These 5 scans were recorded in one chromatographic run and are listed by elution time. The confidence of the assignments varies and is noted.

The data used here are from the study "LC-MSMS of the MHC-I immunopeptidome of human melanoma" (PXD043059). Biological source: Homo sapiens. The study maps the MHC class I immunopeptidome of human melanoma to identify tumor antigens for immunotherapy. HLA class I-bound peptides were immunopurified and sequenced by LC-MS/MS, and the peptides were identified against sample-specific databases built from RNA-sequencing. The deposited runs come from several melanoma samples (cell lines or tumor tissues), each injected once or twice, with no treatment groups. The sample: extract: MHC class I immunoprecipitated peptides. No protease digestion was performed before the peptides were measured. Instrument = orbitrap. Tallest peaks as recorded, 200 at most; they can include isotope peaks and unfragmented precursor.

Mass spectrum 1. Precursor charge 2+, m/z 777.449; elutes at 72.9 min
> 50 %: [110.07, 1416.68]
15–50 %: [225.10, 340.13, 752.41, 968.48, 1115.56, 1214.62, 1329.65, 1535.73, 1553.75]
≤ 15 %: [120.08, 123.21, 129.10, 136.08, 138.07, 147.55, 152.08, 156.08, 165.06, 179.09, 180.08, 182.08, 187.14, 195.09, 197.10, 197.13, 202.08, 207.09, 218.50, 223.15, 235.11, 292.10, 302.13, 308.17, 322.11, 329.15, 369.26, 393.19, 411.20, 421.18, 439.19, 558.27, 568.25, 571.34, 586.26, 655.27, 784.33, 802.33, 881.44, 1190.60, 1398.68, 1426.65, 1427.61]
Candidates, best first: no confident match
Observed mass: 1552.883 Da

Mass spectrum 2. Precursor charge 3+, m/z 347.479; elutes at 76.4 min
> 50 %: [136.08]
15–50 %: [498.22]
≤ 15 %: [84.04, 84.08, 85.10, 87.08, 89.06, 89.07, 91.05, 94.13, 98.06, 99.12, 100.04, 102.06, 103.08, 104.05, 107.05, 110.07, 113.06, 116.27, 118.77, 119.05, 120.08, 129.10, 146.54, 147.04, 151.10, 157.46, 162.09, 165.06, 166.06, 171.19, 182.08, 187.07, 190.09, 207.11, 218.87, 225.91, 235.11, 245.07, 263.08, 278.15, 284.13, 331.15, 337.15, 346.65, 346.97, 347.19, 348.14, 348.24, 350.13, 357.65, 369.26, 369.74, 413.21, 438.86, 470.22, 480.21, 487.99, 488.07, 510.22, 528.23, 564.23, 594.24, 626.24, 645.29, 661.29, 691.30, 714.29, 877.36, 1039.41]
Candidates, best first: unknown
Observed mass: 1039.415 Da

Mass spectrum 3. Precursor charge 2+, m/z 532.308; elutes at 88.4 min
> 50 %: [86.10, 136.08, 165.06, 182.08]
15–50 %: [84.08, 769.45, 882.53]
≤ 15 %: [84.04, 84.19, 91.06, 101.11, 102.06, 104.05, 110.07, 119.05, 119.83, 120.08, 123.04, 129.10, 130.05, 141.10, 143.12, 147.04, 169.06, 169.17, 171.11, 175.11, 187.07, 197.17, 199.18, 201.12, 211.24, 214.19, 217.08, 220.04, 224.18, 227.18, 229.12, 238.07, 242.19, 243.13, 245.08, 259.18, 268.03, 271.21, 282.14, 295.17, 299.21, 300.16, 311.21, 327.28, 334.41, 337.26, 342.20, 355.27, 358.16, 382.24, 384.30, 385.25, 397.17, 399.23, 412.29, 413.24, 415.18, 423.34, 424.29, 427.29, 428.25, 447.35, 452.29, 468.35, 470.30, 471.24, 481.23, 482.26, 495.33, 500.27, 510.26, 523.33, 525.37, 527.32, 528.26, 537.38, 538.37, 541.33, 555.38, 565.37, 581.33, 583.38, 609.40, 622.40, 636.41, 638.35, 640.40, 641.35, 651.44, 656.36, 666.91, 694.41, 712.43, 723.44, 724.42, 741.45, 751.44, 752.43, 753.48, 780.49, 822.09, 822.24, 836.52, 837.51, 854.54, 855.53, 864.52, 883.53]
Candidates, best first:
  KLLDIEGLY: secure, 98%
Formula: C50H82N10O15
Bond coverage: 7 of 8
From protein: Nuclear pore complex protein Nup205 (NUP205, Q92621)
Observed mass: 1062.601 Da
What each peak is: y1 at 182.08; imm L/I at 86.10; imm Y at 136.08; b7 at 769.45; imm K-NH3 at 84.08; b8 at 882.53; b5 at 583.38; b4 at 470.30; b7-H2O at 751.44; internal-GL-CO at 143.12; a8 at 854.54; imm E at 102.06; b3 at 355.27; b4-H2O at 452.29; b6 at 712.43; b8-H2O at 864.52; a7 at 741.45; y2 at 295.17; internal-LLD at 342.20; internal-DIEG at 415.18; internal-IEG at 300.16; internal-GL at 171.11; internal-EG at 187.07; b3-H2O at 337.26; internal-LD at 229.12; b2 at 242.19; imm E-H2O at 84.04; internal-IEGL at 413.24; internal-LD-CO at 201.12; a3 at 327.28; a2 at 214.19; b5-H2O at 565.37; internal-DIE at 358.16; b6-H2O at 694.41; b8 iso1 at 883.53; internal-IE at 243.13; internal-LL at 227.18; internal-LL-CO at 199.18; y4 at 481.23; a1 at 101.11; b2-H2O at 224.18; internal-EG-H2O at 169.06

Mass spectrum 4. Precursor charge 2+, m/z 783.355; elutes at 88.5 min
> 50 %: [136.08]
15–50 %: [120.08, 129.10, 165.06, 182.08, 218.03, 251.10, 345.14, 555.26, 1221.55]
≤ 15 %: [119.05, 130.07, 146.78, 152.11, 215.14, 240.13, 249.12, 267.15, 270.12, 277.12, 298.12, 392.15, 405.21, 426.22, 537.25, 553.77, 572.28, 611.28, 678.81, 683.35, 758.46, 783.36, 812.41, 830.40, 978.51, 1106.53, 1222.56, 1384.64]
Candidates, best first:
  (-17.03)-QWKEKFFEDYY: probable, 95%
Formula: C78H96N14O21
Bond coverage: 7 of 10
From protein: Polycomb group protein ASXL1 (ASXL1, Q8IXJ9)
Observed mass: 1564.695 Da
What each peak is: imm Y at 136.08; imm F at 120.08; y1 at 182.08; y2 at 345.14; b9 at 1221.55; b4 at 555.26; b6-H2O at 812.41; b8 at 1106.53; a2 at 270.12; b4-H2O at 537.25; internal-FED at 392.15; b9^2 at 611.28; b5 at 683.35; b9 iso1 at 1222.56; internal-FE at 277.12; b2 at 298.12; b10 at 1384.64; internal-FE-CO at 249.12; b3 at 426.22; b8^2 at 553.77; internal-EKF at 405.21

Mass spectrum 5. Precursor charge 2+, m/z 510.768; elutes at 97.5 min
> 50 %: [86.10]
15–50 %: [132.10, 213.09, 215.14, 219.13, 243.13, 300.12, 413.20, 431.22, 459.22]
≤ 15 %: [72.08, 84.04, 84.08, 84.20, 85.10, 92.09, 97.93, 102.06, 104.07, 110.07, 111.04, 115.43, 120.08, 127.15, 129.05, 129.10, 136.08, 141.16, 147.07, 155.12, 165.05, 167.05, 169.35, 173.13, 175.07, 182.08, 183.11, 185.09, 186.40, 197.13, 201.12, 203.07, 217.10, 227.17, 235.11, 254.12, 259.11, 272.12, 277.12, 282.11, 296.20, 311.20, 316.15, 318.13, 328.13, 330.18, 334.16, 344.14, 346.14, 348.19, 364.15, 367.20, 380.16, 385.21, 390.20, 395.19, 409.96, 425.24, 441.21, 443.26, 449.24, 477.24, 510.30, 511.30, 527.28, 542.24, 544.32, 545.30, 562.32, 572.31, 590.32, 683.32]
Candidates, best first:
  IEFSIPDSL: secure, 98%
Formula: C47H73N9O16
Bond coverage: 7 of 8
From protein: Adenylate kinase 2, mitochondrial (AK2, P54819)
Observed mass: 1019.521 Da
What each peak is: imm L/I at 86.10; b2 at 243.13; y4 at 431.22; internal-PD at 213.09; b4-H2O at 459.22; y1 at 132.10; y4-H2O at 413.20; y2 at 219.13; a2 at 215.14; internal-PDS at 300.12; y2-H2O at 201.12; internal-EFS-H2O at 346.14; internal-PD-CO at 185.09; b4 at 477.24; internal-PDS-H2O at 282.11; imm F at 120.08; b3 at 390.20; b5-H2O at 572.31; internal-DS at 203.07; y3-H2O at 316.15; internal-EFS at 364.15; a5 at 562.32; internal-EF at 277.12; a4 at 449.24; internal-FS at 235.11; y3 at 334.16; b5 at 590.32; imm E-H2O at 84.04; internal-EF-H2O at 259.11; imm E at 102.06; internal-FS-H2O at 217.10; internal-DS-CO at 175.07